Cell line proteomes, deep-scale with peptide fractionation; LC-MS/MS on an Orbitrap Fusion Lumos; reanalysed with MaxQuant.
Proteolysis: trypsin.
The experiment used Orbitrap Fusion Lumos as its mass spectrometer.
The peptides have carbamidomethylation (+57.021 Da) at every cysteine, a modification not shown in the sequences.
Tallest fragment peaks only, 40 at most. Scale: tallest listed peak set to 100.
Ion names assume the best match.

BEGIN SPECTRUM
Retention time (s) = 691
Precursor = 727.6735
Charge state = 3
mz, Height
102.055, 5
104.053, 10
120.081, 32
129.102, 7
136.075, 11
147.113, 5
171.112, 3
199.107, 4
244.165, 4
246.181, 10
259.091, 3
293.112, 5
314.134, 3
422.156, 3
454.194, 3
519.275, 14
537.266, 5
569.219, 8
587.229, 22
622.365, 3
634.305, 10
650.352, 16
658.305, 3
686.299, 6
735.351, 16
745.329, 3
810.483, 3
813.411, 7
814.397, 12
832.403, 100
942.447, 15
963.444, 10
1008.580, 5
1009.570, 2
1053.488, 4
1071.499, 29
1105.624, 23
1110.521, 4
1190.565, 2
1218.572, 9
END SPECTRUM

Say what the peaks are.
147.113 -> y1, 246.181 -> y2, 519.275 -> y5, 634.305 -> y6, 735.351 -> y7, 832.403 -> y8, 963.444 -> y9, 1110.521 -> y10, 537.266 -> b5, 650.352 -> b6, 813.411 -> b7, 942.447 -> b8, 1071.499 -> b9, 1218.572 -> b10, 129.102 -> y1-H2O, 814.397 -> y8-H2O, 1053.488 -> b9-H2O, 1190.565 -> a10, 171.112 -> PT-CO internal, 199.107 -> PT internal, 259.091 -> EE internal, 293.112 -> YE internal, 314.134 -> PTD internal, 422.156 -> YEE internal, 587.229 -> PTDGTD internal, 102.055 -> immonium E, 104.053 -> immonium M, 120.081 -> immonium F, 136.075 -> immonium Y

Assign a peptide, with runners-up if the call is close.
KTGSYIYEEFMPTDGTDVK [high]

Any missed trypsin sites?
1, C-terminal to K1.

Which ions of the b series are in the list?
b5, b6, b7, b8, b9 and b10.